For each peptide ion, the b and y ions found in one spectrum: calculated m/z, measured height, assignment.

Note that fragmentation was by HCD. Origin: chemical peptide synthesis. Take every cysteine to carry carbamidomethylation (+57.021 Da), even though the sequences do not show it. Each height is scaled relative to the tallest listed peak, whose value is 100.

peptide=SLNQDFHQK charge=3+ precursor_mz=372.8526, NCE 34
147.113	100	y1
201.123	63	b2
206.619	7	y3²⁺
275.171	41	y2
280.153	13	y4²⁺
337.666	11	y5²⁺
401.696	9	y6²⁺
412.230	67	y3
458.717	6	y7²⁺
559.299	51	y4
674.326	81	y5
802.384	9	y6
916.427	6	y7

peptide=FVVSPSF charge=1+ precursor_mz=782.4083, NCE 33
247.144	46	b2
253.118	30	y2
346.213	17	b3
350.171	100	y3
433.245	8	b4
437.203	35	y4
536.271	11	y5

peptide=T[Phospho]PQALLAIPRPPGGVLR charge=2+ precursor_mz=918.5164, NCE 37
175.119	15	y1
474.791	3	y9²⁺
566.851	2	y11²⁺
623.393	2	y12²⁺
679.935	2	y13²⁺
695.420	12	y7
715.454	4	y14²⁺
779.483	5	y15²⁺
828.009	100	y16²⁺
948.574	6	y9
1061.658	2	y10
1132.695	3	y11
1245.779	1	y12

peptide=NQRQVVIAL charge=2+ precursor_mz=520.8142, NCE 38
132.102	30	y1
203.139	32	y2
243.109	2	b2
264.138	14	b4²⁺
313.672	15	b5²⁺
316.223	2	y3
363.206	4	b6²⁺
399.210	8	b3
527.268	24	b4
626.337	65	b5
725.405	100	b6
798.520	2	y7
838.489	28	b7
909.526	8	b8

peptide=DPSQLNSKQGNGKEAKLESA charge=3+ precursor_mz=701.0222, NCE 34
177.087	83	y2
213.087	100	b2
300.119	71	b3
428.178	61	b4
438.245	10	y8²⁺
466.756	10	y9²⁺
541.262	46	b5
547.309	41	y5
552.288	17	y11²⁺
616.318	15	y12²⁺
618.346	29	y6
655.305	12	b6
680.365	22	y13²⁺
723.881	44	y14²⁺
747.388	32	y7
780.902	85	y15²⁺
837.444	100	y16²⁺
901.474	27	y17²⁺
932.505	17	y9
944.990	54	y18²⁺
1103.569	15	y11

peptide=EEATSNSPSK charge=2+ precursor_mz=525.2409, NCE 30
259.092	30	b2
330.130	22	b3
360.680	5	y7²⁺
396.198	1	y8²⁺
720.352	65	y7
791.389	100	y8
920.432	5	y9

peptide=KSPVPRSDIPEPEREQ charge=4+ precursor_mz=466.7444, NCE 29
147.076	2	y1
216.134	4	b2
329.661	41	y5²⁺
432.220	4	y3
434.238	35	b8²⁺
435.238	4	b12³⁺
442.709	1	y7²⁺
490.780	100	b9²⁺
539.306	5	b10²⁺
561.263	9	y4
603.828	8	b11²⁺
658.315	67	y5
787.358	2	y6
980.552	1	b9

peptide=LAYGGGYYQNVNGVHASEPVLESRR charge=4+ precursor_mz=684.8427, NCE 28
175.119	17	y1
185.128	45	b2
209.630	5	y3²⁺
348.192	6	b3
405.213	8	b4
427.562	11	y11³⁺
428.754	22	y7²⁺
479.592	6	y13³⁺
519.256	8	b6
536.791	15	y9²⁺
572.309	29	y10²⁺
588.643	19	y16³⁺
631.329	21	y17³⁺
640.839	61	y11²⁺
685.684	86	y18³⁺
690.373	11	y12²⁺
718.884	36	y13²⁺
740.038	13	y19³⁺
759.045	15	y20³⁺
775.905	100	y14²⁺
778.052	24	y21³⁺
797.060	63	y22³⁺
825.440	57	y15²⁺
845.383	7	b8
851.414	29	y23³⁺
856.500	5	y7
882.461	97	y16²⁺
946.490	94	y17²⁺
1028.022	61	y18²⁺
1109.554	9	y19²⁺
1195.086	19	y22²⁺

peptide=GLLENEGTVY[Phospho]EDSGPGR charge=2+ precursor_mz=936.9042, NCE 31
171.113	14	b2
175.119	9	y1
284.197	30	b3
386.215	10	y4
473.247	38	y5
588.274	9	y6
717.316	18	y7
960.346	68	y8
1059.414	46	y9
1160.462	32	y10
1217.483	100	y11
1346.526	16	y12
1460.569	16	y13

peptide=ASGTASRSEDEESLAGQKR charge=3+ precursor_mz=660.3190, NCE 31
159.076	24	b2
175.119	17	y1
216.098	3	b3
244.651	5	y4²⁺
280.169	18	y5²⁺
303.214	4	y2
317.146	7	b4
336.711	14	y6²⁺
380.227	22	y7²⁺
388.183	2	b5
431.272	4	y3
444.749	9	y8²⁺
481.712	2	b10²⁺
488.294	64	y4
509.270	9	y9²⁺
546.234	10	b11²⁺
559.331	100	y5
566.783	3	y10²⁺
610.755	12	b12²⁺
631.316	6	b7
672.415	30	y6
674.821	1	y12²⁺
710.813	3	b14²⁺
746.332	2	b15²⁺
752.871	2	y13²⁺
759.447	43	y7
796.387	23	y14²⁺
831.906	43	y15²⁺
847.390	8	b9
882.430	17	y16²⁺
888.490	12	y8
902.919	5	b18²⁺
910.940	86	y17²⁺
954.456	28	y18²⁺
962.417	13	b10
1017.532	7	y9
1091.460	14	b11
1220.503	11	b12
1307.535	13	b13
1420.619	2	b14